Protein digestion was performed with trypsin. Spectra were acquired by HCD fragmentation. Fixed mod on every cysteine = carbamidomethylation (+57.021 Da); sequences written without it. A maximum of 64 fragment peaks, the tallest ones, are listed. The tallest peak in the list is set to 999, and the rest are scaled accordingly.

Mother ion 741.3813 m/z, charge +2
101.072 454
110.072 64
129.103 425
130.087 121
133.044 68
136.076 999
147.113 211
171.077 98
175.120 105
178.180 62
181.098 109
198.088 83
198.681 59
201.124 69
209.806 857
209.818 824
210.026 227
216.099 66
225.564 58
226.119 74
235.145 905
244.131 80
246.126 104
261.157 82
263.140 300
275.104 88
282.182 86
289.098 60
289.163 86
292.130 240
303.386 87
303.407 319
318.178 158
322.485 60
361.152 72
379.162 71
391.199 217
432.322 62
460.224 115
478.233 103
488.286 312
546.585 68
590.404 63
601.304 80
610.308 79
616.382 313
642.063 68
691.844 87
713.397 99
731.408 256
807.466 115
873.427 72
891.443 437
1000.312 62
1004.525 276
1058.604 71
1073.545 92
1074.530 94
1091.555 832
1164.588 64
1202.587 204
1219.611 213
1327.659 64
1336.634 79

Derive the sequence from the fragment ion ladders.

Precursor m/z 741.3813 at 2+ works out to 1480.748 Da neutral mass.

With water plus a proton (19.018) as the starting point, the y ladder from the C-terminus reads:
y1 147.113: +128.095 = K
y2 261.157: +114.044 = N
y3 318.178: +57.021 = G
y5 488.286: +170.108 = maybe A + V, or G + L/I; order not shown
y6 616.382: +128.096 = K
y7 731.408: +115.026 = D
y8 891.443: +160.035 = C(+57.02)
y9 1004.525: +113.082 = L/I
y10 1091.555: +87.030 = S
y11 1219.611: +128.056 = Q
Step from the final y ion to the whole peptide (MH+): 262.14 = maybe V + Y; order not shown

b series read N-terminus first; origin at a proton (1.007):
b2 263.140: +262.133 = maybe V + Y; order not shown
b3 391.199: +128.059 = Q
b4 478.233: +87.034 = S
b ion 1164.588: +686.355 = an unassigned stretch
From the end of the b ladder to the whole peptide (MH+, less water): 299.16 = maybe L/I + W; order not shown

These singly charged ions give only part of the sequence: (262.133 Da)QSLCDK(170.108 Da)GNK. Any L could be I.

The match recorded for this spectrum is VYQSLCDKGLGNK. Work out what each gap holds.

262.133 = VY (calculated 262.132)
170.108 = GL (calculated 170.106)
The peptide's calculated mass is 1480.734 Da.

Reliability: 99%
Identified fragments:
y1: 147.113
y2: 261.157
y3: 318.178
y5: 488.286
y6: 616.382
y7: 731.408
y8: 891.443
y9: 1004.525
y10: 1091.555
y11: 1219.611
y11 2+: 610.308
y12 2+: 691.844
b2: 263.140
b3: 391.199
b4: 478.233
b10: 1164.588
y1-H2O: 129.103
y1-NH3: 130.087
y2-NH3: 244.131
y7-H2O: 713.397
y8-H2O: 873.427
y10-H2O: 1073.545
y10-NH3: 1074.530
y11-NH3: 1202.587
y11-H2O 2+: 601.304
b4-H2O: 460.224
a2: 235.145
internal QS-H2O: 198.088
internal SL: 201.124
internal QS: 216.099
internal YQ: 292.130
internal YQS-H2O: 361.152
internal YQS: 379.162
Imm-Q: 101.072
Imm-C(cam): 133.044
Imm-Y: 136.076